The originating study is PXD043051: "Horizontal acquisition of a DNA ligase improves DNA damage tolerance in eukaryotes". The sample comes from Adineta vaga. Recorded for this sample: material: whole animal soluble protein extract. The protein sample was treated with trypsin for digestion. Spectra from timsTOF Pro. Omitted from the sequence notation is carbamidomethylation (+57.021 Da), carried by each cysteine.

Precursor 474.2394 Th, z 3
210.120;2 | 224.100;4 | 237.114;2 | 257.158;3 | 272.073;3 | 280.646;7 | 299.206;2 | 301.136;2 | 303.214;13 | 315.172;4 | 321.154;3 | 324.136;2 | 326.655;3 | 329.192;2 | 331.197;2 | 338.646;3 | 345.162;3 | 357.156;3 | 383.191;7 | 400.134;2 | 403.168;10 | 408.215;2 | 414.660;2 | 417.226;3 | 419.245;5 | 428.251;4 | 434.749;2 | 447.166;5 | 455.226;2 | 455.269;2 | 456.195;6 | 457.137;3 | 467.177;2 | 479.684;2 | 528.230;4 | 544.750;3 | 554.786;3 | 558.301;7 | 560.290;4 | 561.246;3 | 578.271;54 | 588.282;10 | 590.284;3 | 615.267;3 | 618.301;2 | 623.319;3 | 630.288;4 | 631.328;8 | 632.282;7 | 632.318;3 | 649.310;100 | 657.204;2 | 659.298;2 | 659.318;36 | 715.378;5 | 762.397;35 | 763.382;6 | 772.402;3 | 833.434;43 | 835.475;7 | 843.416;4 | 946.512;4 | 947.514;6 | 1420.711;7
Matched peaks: 303.214 = y2; 578.271 = y4; 649.310 = y5; 762.397 = y6; 833.434 = y7; 417.226 = y7^2+; 946.512 = y8; 618.301 = y10^2+; 315.172 = b3; 588.282 = b5; 659.318 = b6; 772.402 = b7; 561.246 = y4-NH3; 632.282 = y5-NH3; 408.215 = y7-H2O^2+; 321.154 = b6-H2O^2+; 560.290 = a5; 631.328 = a6; 1420.711 = precursor; 345.162 = int CIA; 403.168 = int ECI
Peptide call: GKECIAIACDKR
Certainty: firm
Other possibilities: none found
Mods: only the fixed ones
Elemental formula: C57H101N19O19S2
Backbone bonds with an ion: 8 of 11
Observed mass: 1419.696 Da
Order taken from the database: G1-K2, C9-D10, K11-R12